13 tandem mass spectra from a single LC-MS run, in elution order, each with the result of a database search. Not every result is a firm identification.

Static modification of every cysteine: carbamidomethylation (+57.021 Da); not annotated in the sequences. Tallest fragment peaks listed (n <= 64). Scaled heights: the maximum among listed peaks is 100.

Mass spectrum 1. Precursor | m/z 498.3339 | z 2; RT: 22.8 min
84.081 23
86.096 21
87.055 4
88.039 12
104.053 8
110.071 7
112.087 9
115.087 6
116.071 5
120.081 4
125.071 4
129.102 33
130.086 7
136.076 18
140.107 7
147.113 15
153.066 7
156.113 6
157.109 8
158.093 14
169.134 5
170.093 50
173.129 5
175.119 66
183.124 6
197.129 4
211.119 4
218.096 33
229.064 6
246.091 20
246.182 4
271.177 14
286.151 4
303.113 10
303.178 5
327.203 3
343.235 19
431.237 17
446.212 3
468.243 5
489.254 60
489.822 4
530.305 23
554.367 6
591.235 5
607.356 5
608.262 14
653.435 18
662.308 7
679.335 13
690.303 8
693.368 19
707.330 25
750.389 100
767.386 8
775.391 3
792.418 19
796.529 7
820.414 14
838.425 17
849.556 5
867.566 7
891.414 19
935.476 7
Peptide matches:
1) KAAK[Propionyl]VVPVK: 0.40
2) none of these: 0.60
Annotation:
84.081 Imm-K-NH3
129.102 y1-H2O
130.086 y1-NH3
147.113 y1
246.182 y2
271.177 b3
343.235 y3
489.822 p-NH3++
554.367 b5
653.435 b6
796.529 y7
849.556 b8
867.566 y8

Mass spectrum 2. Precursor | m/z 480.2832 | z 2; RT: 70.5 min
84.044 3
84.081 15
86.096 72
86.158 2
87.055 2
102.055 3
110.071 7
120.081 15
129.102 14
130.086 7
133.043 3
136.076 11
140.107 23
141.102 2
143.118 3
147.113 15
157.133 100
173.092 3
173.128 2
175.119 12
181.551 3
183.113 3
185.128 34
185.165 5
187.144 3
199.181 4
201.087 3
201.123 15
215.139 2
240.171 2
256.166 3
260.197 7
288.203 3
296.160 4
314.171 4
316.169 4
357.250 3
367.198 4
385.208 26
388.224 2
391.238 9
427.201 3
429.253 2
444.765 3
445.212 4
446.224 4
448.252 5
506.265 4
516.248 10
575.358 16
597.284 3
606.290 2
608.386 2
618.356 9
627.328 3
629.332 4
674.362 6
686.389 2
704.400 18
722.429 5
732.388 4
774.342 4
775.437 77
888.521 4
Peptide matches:
1) ALAEK[Propionyl]MLK: 0.90
Mass error: -0.3 ppm
Explained intensity: 73%
Cleavages seen: 7 of 7
From protein: Plectin (PLEC, Q15149)
Residues whose order the peaks leave open: none
Annotation:
84.044 Imm-E-H2O
84.081 Imm-K-NH3
86.096 Imm-L/I
102.055 Imm-E
129.102 y1-H2O
130.086 y1-NH3
147.113 y1
157.133 a2
173.092 internal AE-CO
185.128 b2
201.087 internal AE
256.166 b3
260.197 y2
296.160 internal EK[Propionyl]-H2O
314.171 internal EK[Propionyl]
316.169 internal K[Propionyl]M
367.198 b4-H2O
385.208 b4
388.224 y6++
391.238 y3
427.201 internal EK[Propionyl]M-H2O
429.253 internal K[Propionyl]ML
444.765 y7++
445.212 internal EK[Propionyl]M
516.248 internal AEK[Propionyl]M
575.358 y4
686.389 y5-H2O
704.400 y5
775.437 y6
888.521 y7

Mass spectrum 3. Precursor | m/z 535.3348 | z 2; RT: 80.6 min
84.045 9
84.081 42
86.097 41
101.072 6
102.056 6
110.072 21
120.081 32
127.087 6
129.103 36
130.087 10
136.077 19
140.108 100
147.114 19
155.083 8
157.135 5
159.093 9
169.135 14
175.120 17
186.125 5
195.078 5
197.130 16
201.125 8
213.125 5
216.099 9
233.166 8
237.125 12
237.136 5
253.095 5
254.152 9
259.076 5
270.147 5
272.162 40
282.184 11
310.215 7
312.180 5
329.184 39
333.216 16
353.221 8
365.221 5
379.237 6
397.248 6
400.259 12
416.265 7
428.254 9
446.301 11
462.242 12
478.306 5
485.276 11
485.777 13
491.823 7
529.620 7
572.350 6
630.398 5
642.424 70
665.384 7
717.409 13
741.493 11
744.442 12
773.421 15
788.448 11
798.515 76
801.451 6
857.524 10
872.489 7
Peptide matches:
1) SK[Propionyl]GVPVISVK: 0.90
Mass error: +0.7 ppm
Explained intensity: 48%
Cleavages seen: 7 of 9
From protein: Scaffold attachment factor B1 (SAFB, Q15424)
Residues whose order the peaks leave open: P5-V6, S8-V9
Annotation:
84.081 Imm-K-NH3
86.097 Imm-L/I
129.103 y1-H2O
130.087 y1-NH3
147.114 y1
254.152 b2-H2O
272.162 b2
310.215 internal PVI
329.184 b3
333.216 y3
353.221 internal GVPV
397.248 internal PVIS
400.259 a4
428.254 b4
446.301 y4
491.823 y9++
642.424 y6
741.493 y7
798.515 y8

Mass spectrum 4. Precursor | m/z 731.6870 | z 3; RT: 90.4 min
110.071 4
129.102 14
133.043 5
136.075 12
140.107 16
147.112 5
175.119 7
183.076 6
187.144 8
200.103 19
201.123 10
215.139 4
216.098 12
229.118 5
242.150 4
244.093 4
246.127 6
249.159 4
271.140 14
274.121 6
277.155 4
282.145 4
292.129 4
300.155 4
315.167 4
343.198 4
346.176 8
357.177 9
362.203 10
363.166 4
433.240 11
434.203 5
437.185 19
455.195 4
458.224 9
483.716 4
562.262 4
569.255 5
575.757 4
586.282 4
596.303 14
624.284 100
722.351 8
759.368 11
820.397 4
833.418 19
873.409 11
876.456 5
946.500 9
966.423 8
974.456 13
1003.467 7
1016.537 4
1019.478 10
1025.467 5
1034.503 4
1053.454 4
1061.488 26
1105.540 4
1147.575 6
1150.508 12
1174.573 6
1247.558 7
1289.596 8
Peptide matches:
1) AQAYQTGK[Propionyl]DISTNYYASQK: 0.90
Mass error: +0.3 ppm
Explained intensity: 38%
Cleavages seen: 14 of 18
From protein: Endoplasmin (HSP90B1, P14625)
Residues whose order the peaks leave open: A1-Q2, T6-K8, S17-Q18
Annotation:
129.102 y1-H2O
136.075 Imm-Y
147.112 y1
183.076 b2-NH3
200.103 b2
271.140 b3
343.198 internal TGK[Propionyl]
357.177 internal GK[Propionyl]D
362.203 y3
363.166 internal QAY
433.240 y4
434.203 b4
458.224 internal TGK[Propionyl]D
562.262 b5
596.303 y5
759.368 y6
873.409 y7
974.456 y8
1019.478 b9
1061.488 y9
1174.573 y10
1289.596 y11

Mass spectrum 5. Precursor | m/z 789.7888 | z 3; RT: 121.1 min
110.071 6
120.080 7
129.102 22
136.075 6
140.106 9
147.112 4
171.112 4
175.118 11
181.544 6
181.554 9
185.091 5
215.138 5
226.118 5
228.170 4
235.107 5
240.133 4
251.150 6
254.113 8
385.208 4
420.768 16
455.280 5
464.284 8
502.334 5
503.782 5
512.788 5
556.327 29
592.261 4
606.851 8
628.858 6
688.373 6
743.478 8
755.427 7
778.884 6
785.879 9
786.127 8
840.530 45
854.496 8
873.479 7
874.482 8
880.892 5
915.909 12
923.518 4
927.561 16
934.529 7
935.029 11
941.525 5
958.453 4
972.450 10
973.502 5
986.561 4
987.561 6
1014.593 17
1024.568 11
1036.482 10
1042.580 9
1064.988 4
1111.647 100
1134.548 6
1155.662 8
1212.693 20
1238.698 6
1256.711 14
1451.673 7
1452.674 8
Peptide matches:
1) VKLESPTVSTLTPSSPGK[Propionyl]LLTR: 0.90
Mass error: +1.1 ppm
Explained intensity: 60%
Cleavages seen: 13 of 21
From protein: Pyrroline-5-carboxylate reductase 2 (PYCR2, Q96C36)
Residues whose order the peaks leave open: V1-K2, L3-T7, G17-K18, L19-T21
Annotation:
175.118 y1
185.091 internal SP
215.138 internal TL
228.170 b2
385.208 internal SPTV
420.768 y7++
455.280 y8-H2O++
464.284 y8++
502.334 y4
512.788 b10-H2O++
556.327 y10++
606.851 y11++
628.858 b12++
743.478 y6
755.427 b7
840.530 y7
854.496 b8
923.518 b9-H2O
927.561 y8
941.525 b9
1014.593 y9
1024.568 b10-H2O
1042.580 b10
1111.647 y10
1155.662 b11
1212.693 y11
1238.698 b12-H2O
1256.711 b12

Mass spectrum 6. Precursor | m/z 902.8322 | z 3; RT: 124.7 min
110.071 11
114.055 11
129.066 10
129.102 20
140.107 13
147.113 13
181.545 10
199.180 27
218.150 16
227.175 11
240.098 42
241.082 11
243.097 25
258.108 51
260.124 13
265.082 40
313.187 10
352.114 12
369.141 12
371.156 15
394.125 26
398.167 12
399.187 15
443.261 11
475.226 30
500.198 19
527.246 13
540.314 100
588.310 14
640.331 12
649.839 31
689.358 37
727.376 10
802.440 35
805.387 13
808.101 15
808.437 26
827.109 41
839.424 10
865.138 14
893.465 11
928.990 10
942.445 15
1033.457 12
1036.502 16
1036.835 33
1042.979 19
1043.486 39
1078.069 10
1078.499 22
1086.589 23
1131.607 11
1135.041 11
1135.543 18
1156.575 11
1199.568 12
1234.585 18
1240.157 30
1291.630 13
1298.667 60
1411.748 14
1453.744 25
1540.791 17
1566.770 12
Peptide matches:
1) ILGPGLNK[Propionyl]AGKFPSLLTHNENMVAK at M+1: 0.40
2) none of these: 0.60
Annotation:
110.071 Imm-H
129.102 y1-H2O
147.113 y1
199.180 a2
218.150 y2
227.175 b2
727.376 y13++
805.387 y7
808.101 y22+++
808.437 y22+++ 13C
827.109 y23+++
893.465 y16++
928.990 y17++
942.445 y8
1043.486 y9
1078.069 y19++
1156.575 y10
1240.157 y23++
1453.744 y13

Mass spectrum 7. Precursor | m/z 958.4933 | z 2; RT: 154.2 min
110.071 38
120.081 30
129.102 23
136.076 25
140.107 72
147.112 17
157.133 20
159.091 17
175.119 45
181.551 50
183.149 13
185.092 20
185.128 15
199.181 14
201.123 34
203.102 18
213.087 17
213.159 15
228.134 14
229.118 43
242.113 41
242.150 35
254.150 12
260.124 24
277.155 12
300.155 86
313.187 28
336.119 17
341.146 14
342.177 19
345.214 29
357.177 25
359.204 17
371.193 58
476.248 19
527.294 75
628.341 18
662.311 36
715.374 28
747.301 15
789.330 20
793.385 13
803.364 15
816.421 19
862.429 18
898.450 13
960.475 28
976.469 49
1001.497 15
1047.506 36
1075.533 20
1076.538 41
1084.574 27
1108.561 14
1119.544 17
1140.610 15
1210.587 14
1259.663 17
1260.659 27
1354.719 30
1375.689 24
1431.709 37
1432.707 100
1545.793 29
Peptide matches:
1) DLAALGDK[Propionyl]VNSLGETAER at M+1: 0.90
Explained intensity: 40%
Cleavages seen: 11 of 17
From protein: Spectrin alpha chain, non-erythrocytic 1 (SPTAN1, Q13813)
Residues whose order the peaks leave open: D1-L2, G6-D7, S11-L12, G13-E14, T15-E17
Annotation:
175.119 y1
201.123 a2
229.118 b2
242.150 internal ALG
300.155 b3
313.187 internal AALG
357.177 internal GDK[Propionyl]
371.193 b4
476.248 y4
662.311 y6
862.429 y8
976.469 y9
1075.533 y10
1076.538 y10 13C
1259.663 y11
1260.659 y11 13C
1431.709 y13
1432.707 y13 13C

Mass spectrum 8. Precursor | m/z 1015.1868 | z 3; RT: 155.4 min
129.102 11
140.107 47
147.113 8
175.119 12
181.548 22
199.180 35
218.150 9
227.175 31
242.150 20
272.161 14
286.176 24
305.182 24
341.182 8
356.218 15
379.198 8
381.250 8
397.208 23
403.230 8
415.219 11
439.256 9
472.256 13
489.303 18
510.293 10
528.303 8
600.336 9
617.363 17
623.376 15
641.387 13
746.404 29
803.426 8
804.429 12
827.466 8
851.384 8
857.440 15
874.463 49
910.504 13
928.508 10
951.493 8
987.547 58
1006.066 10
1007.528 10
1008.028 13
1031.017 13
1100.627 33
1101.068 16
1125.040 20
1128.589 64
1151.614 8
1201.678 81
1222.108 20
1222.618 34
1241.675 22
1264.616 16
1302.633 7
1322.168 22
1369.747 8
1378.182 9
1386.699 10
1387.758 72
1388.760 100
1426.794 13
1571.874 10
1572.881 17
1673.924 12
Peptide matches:
1) SALQSINEWAAQTTDGKLPEVTK[Propionyl]DVER at M+1: 0.40
2) none of these: 0.60
Annotation:
175.119 y1
272.161 b3
403.230 y3
600.336 b6
803.426 y6
804.429 y6 13C
1007.528 y18++
1008.028 y18++ 13C
1128.589 y9
1222.108 y21++
1222.618 y21++ 13C
1241.675 y10
1322.168 y23++
1426.794 y12

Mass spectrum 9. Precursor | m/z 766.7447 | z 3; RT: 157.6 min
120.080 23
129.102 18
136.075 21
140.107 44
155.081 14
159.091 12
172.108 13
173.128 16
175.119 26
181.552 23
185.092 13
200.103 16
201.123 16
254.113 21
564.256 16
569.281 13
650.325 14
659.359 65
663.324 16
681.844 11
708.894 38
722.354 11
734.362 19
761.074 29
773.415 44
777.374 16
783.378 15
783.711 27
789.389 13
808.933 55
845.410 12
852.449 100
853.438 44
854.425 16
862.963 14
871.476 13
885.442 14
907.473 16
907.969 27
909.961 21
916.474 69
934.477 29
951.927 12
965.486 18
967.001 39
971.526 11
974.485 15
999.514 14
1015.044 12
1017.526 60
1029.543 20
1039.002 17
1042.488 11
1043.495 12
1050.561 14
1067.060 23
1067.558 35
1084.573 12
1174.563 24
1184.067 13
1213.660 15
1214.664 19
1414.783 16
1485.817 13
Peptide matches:
1) QAASSLQQASLK[Propionyl]LFEMAYKK: 0.40
2) none of these: 0.60
Annotation:
120.080 Imm-F
129.102 y1-H2O
136.075 Imm-Y
172.108 a2
200.103 b2
254.113 b3-NH3
761.074 p-NH3+++
885.442 b9
1029.543 y8
1213.660 y9
1214.664 y9 13C

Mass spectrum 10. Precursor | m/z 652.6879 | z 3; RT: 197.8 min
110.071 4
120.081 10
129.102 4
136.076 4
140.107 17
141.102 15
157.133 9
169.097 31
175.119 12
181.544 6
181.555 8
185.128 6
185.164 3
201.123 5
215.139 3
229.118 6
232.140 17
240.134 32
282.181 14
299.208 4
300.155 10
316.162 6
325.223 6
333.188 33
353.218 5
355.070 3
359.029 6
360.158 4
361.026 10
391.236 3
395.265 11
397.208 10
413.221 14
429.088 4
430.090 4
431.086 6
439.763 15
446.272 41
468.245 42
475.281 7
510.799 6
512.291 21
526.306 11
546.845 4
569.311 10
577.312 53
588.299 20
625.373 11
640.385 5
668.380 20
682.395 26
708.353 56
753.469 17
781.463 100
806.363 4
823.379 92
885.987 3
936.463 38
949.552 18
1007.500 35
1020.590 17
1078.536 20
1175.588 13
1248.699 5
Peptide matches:
1) LPK[Propionyl]MVGVPAALDMMLTGR: 0.30
2) none of these: 0.70
Annotation:
141.102 internal PA-CO
157.133 internal AL-CO
169.097 internal PA
175.119 y1
185.128 internal AL
201.123 internal LD-CO
215.139 internal LT
229.118 internal LD
232.140 y2
240.134 internal PAA
282.181 internal PK[Propionyl]
300.155 internal ALD
316.162 y3-NH3
333.188 y3
353.218 internal VGVP
360.158 internal LDM
391.236 b7++
395.265 b3
413.221 internal PK[Propionyl]M
439.763 b8++
446.272 y4
468.245 internal PAALD
475.281 b9++
510.799 b10++
512.291 internal PK[Propionyl]MV
526.306 b4
569.311 internal PK[Propionyl]MVG
577.312 y5
588.299 y11++
625.373 b5
668.380 internal PK[Propionyl]MVGV
682.395 b6
708.353 y6
753.469 a7
781.463 b7
823.379 y7
936.463 y8
949.552 b9
1007.500 y9
1020.590 b10
1078.536 y10
1175.588 y11
1248.699 b12

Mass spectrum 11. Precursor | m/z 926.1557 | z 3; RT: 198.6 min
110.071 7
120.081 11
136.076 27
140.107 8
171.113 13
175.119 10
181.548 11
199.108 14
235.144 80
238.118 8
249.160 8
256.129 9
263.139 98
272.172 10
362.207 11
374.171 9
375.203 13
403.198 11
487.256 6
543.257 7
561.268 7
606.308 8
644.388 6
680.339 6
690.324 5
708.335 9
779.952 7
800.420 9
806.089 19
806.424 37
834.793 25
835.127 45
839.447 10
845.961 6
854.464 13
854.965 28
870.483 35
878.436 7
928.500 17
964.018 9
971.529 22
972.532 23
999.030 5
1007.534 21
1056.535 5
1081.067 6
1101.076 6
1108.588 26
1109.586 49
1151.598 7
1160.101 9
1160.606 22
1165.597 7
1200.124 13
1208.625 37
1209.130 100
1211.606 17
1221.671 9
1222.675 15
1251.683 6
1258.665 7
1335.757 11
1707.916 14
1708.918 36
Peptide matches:
1) VYVPTGFSAFPFELLHTPEK[Propionyl]WVR: 0.35
2) none of these: 0.65
Annotation:
110.071 Imm-H
120.081 Imm-F
136.076 Imm-Y
175.119 y1
235.144 a2
238.118 internal PTG-H2O
256.129 internal PTG
263.139 b2
362.207 b3
374.171 internal PFE
403.198 internal PTGF
487.256 internal PFEL
561.268 internal PTGFSA
644.388 y4
854.464 y13++
870.483 y6
971.529 y7
972.532 y7 13C
1108.588 y8
1221.671 y9
1707.916 y13

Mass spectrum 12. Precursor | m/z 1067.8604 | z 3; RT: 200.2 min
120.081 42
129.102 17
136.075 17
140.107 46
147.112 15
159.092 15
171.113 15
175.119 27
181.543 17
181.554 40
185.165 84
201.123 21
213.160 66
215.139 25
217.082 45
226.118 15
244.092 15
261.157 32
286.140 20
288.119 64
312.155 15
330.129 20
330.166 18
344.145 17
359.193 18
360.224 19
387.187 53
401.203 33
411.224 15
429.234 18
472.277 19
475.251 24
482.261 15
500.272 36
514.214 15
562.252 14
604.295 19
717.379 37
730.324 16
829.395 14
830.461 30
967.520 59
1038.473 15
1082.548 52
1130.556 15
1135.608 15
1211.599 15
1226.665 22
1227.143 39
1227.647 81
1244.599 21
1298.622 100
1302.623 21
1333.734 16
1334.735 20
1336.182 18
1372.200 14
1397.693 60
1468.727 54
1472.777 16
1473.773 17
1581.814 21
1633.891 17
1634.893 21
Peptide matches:
1) VLTDAVDDITSIDDFLAVSEN[Deamidated]HILEDVNK: 0.99
Mass error: -0.6 ppm
Explained intensity: 69%
Cleavages seen: 20 of 28
From protein: Catenin alpha-1 (CTNNA1, P35221)
Residues whose order the peaks leave open: V1-L2, T3-D4, V6-D7, I9-S11, I12-F15
Annotation:
120.081 Imm-F
129.102 y1-H2O
147.112 y1
171.113 internal AV
185.165 a2
201.123 internal SI
213.160 b2
215.139 internal LT
217.082 internal TD
261.157 y2
286.140 internal DAV
288.119 internal TDA
312.155 internal LTD-H2O
330.129 internal VDD
330.166 internal LTD
344.145 internal DDI
359.193 y6++
360.224 y3
387.187 internal TDAV
401.203 internal LTDA
411.224 b4-H2O
429.234 b4
472.277 a5
475.251 y4
482.261 b5-H2O
500.272 b5
604.295 y5
717.379 y6
829.395 b8
830.461 y7
967.520 y8
1082.548 y9
1130.556 b11
1211.599 y10
1244.599 y22++
1298.622 y11
1397.693 y12
1468.727 y13
1581.814 y14

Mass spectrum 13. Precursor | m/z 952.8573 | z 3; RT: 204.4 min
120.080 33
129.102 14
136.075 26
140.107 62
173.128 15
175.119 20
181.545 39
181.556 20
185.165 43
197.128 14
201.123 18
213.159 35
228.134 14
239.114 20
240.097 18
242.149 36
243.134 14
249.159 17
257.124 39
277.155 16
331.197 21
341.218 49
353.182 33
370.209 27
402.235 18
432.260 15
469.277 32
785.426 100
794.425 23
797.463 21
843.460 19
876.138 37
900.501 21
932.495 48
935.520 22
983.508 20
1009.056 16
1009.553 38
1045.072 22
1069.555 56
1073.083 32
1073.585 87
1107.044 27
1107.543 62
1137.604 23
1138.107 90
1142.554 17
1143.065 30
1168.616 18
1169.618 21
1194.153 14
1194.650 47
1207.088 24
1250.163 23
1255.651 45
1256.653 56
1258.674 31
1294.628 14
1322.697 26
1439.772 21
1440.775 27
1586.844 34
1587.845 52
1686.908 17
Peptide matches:
1) VIQQLEGAFALVFK[Propionyl]SVHFPGQAVGTR at M+1: 0.90
Explained intensity: 59%
Cleavages seen: 17 of 25
From protein: Glutamine--fructose-6-phosphate aminotransferase [isomerizing] 1 (GFPT1, Q06210)
Residues whose order the peaks leave open: V1-I2, G7-A8, A10-L11, P19-A22, V23-T25
Annotation:
120.080 Imm-F
175.119 y1
185.165 a2
213.159 b2
228.134 internal AVG
257.124 internal GQA
341.218 b3
370.209 internal IQQ
432.260 y4
469.277 b4
785.426 y8
843.460 y15++
932.495 y9
935.520 y17++
1009.056 y18++
1009.553 y18++ 13C
1069.555 y10
1073.083 y20++
1073.585 y20++ 13C
1137.604 y21++
1138.107 y21++ 13C
1168.616 y11
1169.618 y11 13C
1194.153 y22++
1194.650 y22++ 13C
1255.651 y12
1256.653 y12 13C
1439.772 y13
1440.775 y13 13C
1586.844 y14
1587.845 y14 13C

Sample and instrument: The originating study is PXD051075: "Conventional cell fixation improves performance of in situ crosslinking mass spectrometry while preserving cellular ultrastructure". Species listed for the study: Escherichia coli and Homo sapiens. Recorded for this sample: strain: A549; material: cells; treatment: 4% formaldehyde fixation; dose: 1 mM labeling reagent; time: 30 min labeling; medium: Ham's F-12K with 10% FBS. The digestion used trypsin. Acquisition: HCD on Orbitrap Eclipse.